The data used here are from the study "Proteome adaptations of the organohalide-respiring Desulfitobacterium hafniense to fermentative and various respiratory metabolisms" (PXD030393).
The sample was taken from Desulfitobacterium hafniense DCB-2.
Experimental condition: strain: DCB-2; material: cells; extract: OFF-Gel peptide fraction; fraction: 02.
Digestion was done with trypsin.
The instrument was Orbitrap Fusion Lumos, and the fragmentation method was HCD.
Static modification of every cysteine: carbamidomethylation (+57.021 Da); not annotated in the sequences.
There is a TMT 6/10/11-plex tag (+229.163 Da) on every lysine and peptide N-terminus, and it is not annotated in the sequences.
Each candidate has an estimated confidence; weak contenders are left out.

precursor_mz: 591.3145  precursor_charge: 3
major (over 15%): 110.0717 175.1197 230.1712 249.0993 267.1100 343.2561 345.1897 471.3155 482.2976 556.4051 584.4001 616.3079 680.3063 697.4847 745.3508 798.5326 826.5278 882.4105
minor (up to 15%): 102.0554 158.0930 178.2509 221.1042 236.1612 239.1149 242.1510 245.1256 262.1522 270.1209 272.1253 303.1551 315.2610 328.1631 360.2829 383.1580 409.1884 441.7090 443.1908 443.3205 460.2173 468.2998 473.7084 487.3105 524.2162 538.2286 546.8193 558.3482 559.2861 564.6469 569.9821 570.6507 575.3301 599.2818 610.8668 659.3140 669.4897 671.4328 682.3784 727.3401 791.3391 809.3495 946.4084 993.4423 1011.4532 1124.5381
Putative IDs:
* IQLLEHEGVDM(ox)SR (very high)
Modifications: oxidation on M11 | Formula: C72[13C]4H127N20[15N]O25S | Monoisotopic mass: 1770.9137 Da | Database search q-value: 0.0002 | Protein: Methylated-DNA--protein-cysteine methyltransferase (Dhaf_4647, B8FXP5) | Position in protein: 157-169 | Measured neutral mass: 1770.922 Da | Order not shown by the fragments: none
Interpreted peaks: 110.0717 [immonium H]; 584.4001 [b3]; 826.5278 [b5]; 471.3155 [b2]; 616.3079 [y6-CH4SO]; 745.3508 [y7-CH4SO]; 697.4847 [b4]; 345.1897 [y3-CH4SO]; 343.2561 [b1]; 882.4105 [y8-CH4SO]; 267.1100 [internal EH]; 230.1712 [tag ion]; 556.4051 [a3]; 680.3063 [y6]; 175.1197 [y1]; 482.2976 [b6^2+]; 249.0993 [internal EH-H2O]; 798.5326 [a5]; 809.3495 [y7]; 1011.4532 [y9-CH4SO]; 239.1149 [internal EH-CO]; 315.2610 [a1]; 460.2173 [y4-CH4SO]; 441.7090 [y8-CH4SO^2+]; 245.1256 [y2-NH3]; 262.1522 [y2]; 575.3301 [b8^2+]; 669.4897 [a4]; 409.1884 [y3]; 546.8193 [b7^2+]; 158.0930 [y1-NH3]; 102.0554 [immonium E]; 559.2861 [y5-CH4SO]; 569.9821 [precursor-CH4SO^3+]; 473.7084 [y8^2+]; 443.3205 [a2]; 682.3784 [b10^2+]; 946.4084 [y8]; 524.2162 [y4]; 1124.5381 [y10-CH4SO]; 538.2286 [y9^2+]; 272.1253 [internal GVD]; 242.1510 [internal QL]; 791.3391 [y7-H2O]